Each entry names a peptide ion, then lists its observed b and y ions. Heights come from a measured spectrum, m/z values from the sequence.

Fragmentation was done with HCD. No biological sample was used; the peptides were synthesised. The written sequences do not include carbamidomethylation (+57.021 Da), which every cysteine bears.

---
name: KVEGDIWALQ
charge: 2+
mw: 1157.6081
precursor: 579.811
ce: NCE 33
productMz: [147.076, 228.171, 260.160, 331.198, 357.213, 414.235, 414.716, 450.235, 517.277, 529.262, 642.346, 828.425, 899.462, 1012.546]
intensity: [100, 1, 35, 2, 3, 1, 6, 3, 1, 5, 13, 11, 31, 11]
ann: ["y1", "b2", "y2", "y3", "b3", "b4", "b7^2", "b8^2", "y4", "b5", "b6", "b7", "b8", "b9"]

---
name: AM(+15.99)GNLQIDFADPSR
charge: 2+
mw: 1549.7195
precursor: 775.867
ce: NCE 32
productMz: [175.119, 219.080, 276.101, 359.204, 390.144, 474.231, 503.228, 524.757, 545.268, 581.299, 631.287, 692.336, 740.348, 744.371, 807.363, 859.398, 920.447, 1006.466, 1048.506, 1077.503, 1161.590, 1192.530, 1275.633, 1332.654]
intensity: [7, 15, 5, 100, 10, 10, 12, 1, 9, 1, 4, 32, 1, 5, 36, 1, 34, 1, 29, 1, 16, 1, 3, 18]
ann: ["y1", "b2", "b3", "y3", "b4", "y4", "b5", "y9^2", "y5", "y10^2", "b6", "y6", "y13^2", "b7", "y7", "b8", "y8", "b9", "y9", "b10", "y10", "b11", "y11", "y12"]

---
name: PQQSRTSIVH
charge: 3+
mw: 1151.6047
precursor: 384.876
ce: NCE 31
productMz: [156.077, 226.119, 255.145, 299.159, 349.683, 354.177, 356.709, 368.229, 393.199, 400.225, 449.741, 455.261, 464.254, 499.275, 528.283, 556.309, 698.358, 785.390, 799.442, 898.474, 927.501]
intensity: [100, 9, 13, 1, 1, 1, 1, 1, 12, 3, 3, 3, 13, 1, 15, 1, 1, 6, 2, 5, 1]
ann: ["y1", "b2", "y2", "b5^2", "b6^2", "b3", "y6^2", "y3", "b7^2", "y7^2", "b8^2", "y4", "y8^2", "b9^2", "y9^2", "y5", "b6", "b7", "y7", "b8", "y8"]

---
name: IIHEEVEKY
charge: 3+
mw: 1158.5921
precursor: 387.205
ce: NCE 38
productMz: [182.081, 247.142, 310.176, 364.234, 439.219, 467.219, 493.277, 538.287, 622.320, 667.330, 796.372, 933.431]
intensity: [99, 12, 100, 41, 26, 79, 26, 8, 13, 9, 22, 9]
ann: ["y1", "b4^2", "y2", "b3", "y3", "y7^2", "b4", "y4", "b5", "y5", "y6", "y7"]

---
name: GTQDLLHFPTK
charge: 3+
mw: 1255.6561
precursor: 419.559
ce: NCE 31
productMz: [147.113, 159.076, 248.160, 315.174, 345.213, 371.716, 428.258, 485.771, 492.282, 549.801, 629.341, 742.425, 855.509, 970.536]
intensity: [48, 47, 18, 38, 100, 27, 22, 49, 71, 21, 45, 26, 14, 10]
ann: ["y1", "b2", "y2", "y5^2", "y3", "y6^2", "y7^2", "y8^2", "y4", "y9^2", "y5", "y6", "y7", "y8"]

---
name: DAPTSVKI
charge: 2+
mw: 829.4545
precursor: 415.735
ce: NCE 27
productMz: [132.102, 187.071, 260.197, 284.124, 322.703, 446.297, 547.345, 644.398, 699.367]
intensity: [19, 17, 17, 3, 100, 12, 18, 36, 3]
ann: ["y1", "b2", "y2", "b3", "y6^2", "y4", "y5", "y6", "b7"]

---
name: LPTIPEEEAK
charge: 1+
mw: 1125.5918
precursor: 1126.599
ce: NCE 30
productMz: [147.113, 211.144, 218.150, 312.192, 347.193, 425.276, 476.235, 651.371, 702.330, 815.415, 909.456, 916.462, 1013.515]
intensity: [1, 4, 2, 16, 4, 9, 7, 2, 100, 8, 2, 4, 9]
ann: ["y1", "b2", "y2", "b3", "y3", "b4", "y4", "b6", "y6", "y7", "b8", "y8", "y9"]

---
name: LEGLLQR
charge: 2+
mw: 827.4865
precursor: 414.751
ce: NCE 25
productMz: [175.119, 243.134, 265.176, 293.687, 300.155, 303.178, 358.208, 413.239, 416.262, 526.324, 529.346, 586.367, 654.382, 715.410]
intensity: [3, 27, 1, 1, 7, 5, 1, 1, 14, 1, 4, 100, 1, 28]
ann: ["y1", "b2", "y4^2", "y5^2", "b3", "y2", "y6^2", "b4", "y3", "b5", "y4", "y5", "b6", "y6"]

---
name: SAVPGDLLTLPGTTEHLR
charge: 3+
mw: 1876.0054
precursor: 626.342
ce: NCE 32
productMz: [159.076, 175.119, 258.145, 288.203, 328.180, 355.198, 378.704, 425.262, 455.741, 512.283, 554.305, 562.807, 655.352, 733.404, 756.400, 761.915, 795.412, 810.441, 813.421, 910.474, 1023.558, 1124.606, 1237.690]
intensity: [21, 3, 8, 2, 2, 9, 2, 5, 46, 3, 3, 1, 5, 1, 4, 1, 1, 13, 13, 100, 14, 24, 7]
ann: ["b2", "y1", "b3", "y2", "y5^2", "b4", "y6^2", "y3", "y8^2", "y9^2", "y4", "y10^2", "y5", "y13^2", "y6", "y14^2", "b16^2", "y15^2", "y7", "y8", "y9", "y10", "y11"]

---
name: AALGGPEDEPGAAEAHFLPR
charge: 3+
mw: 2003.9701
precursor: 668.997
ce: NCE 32
productMz: [143.081, 175.119, 256.166, 272.172, 313.187, 385.256, 435.235, 532.324, 583.309, 647.831, 705.344, 740.420, 818.392, 846.902, 869.463, 875.413, 940.500, 1165.611]
intensity: [13, 24, 11, 20, 12, 11, 6, 12, 100, 11, 19, 16, 25, 10, 14, 19, 12, 37]
ann: ["b2", "y1", "b3", "y2", "b4", "y3", "y7^2", "y4", "y11^2", "y12^2", "y13^2", "y6", "y15^2", "y16^2", "y7", "y17^2", "y8", "y11"]

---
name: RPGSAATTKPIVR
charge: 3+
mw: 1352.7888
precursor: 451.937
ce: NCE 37
productMz: [175.119, 235.130, 242.666, 254.161, 270.648, 274.187, 306.713, 311.183, 321.172, 387.271, 398.215, 407.761, 435.743, 443.279, 469.252, 484.324, 540.289, 540.812, 550.825, 599.351, 612.419, 641.337, 713.467, 742.384, 814.515, 870.479, 885.552, 956.589, 1043.621, 1100.642, 1197.695]
intensity: [16, 1, 10, 1, 1, 8, 1, 1, 1, 11, 3, 1, 1, 1, 14, 100, 15, 1, 1, 1, 9, 8, 7, 7, 3, 3, 1, 1, 1, 1, 1]
ann: ["y1", "b5^2", "y4^2", "b2", "b6^2", "y2", "y5^2", "b3", "b7^2", "y3", "b4", "y7^2", "b9^2", "y8^2", "b5", "y4", "b6", "b11^2", "y11^2", "y12^2", "y5", "b7", "y6", "b8", "y7", "b9", "y8", "y9", "y10", "y11", "y12"]

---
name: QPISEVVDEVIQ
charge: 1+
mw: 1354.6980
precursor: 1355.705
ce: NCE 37
productMz: [147.076, 226.119, 260.160, 339.203, 555.277, 654.346]
intensity: [53, 25, 40, 100, 69, 73]
ann: ["y1", "b2", "y2", "b3", "b5", "b6"]

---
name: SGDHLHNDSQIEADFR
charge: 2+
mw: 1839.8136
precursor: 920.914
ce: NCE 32
productMz: [175.119, 322.187, 397.147, 437.214, 483.238, 508.251, 510.231, 546.229, 637.294, 647.290, 666.302, 667.292, 722.844, 750.378, 761.333, 791.374, 876.359, 877.398, 963.391, 965.469, 1080.496, 1091.450, 1194.539, 1204.534, 1331.597, 1333.577, 1444.682, 1519.641]
intensity: [9, 100, 39, 5, 5, 7, 39, 2, 8, 13, 6, 2, 4, 4, 5, 19, 9, 5, 1, 22, 11, 4, 30, 4, 46, 12, 10, 14]
ann: ["y1", "y2", "b4", "y3", "y8^2", "y4", "b5", "b10^2", "y5", "b6", "y11^2", "b12^2", "y12^2", "y6", "b7", "y13^2", "b8", "y15^2", "b9", "y8", "y9", "b10", "y10", "b11", "y11", "b12", "y12", "b14"]

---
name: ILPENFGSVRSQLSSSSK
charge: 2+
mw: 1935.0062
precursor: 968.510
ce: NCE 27
productMz: [147.113, 227.175, 234.145, 321.177, 408.209, 495.241, 742.379, 855.426, 911.968, 979.517, 1222.639, 1369.707, 1441.780, 1709.845]
intensity: [2, 2, 1, 1, 1, 3, 5, 100, 7, 1, 3, 3, 2, 5]
ann: ["y1", "b2", "y2", "y3", "y4", "y5", "y14^2", "y16^2", "y17^2", "y9", "y12", "y13", "b13", "y16"]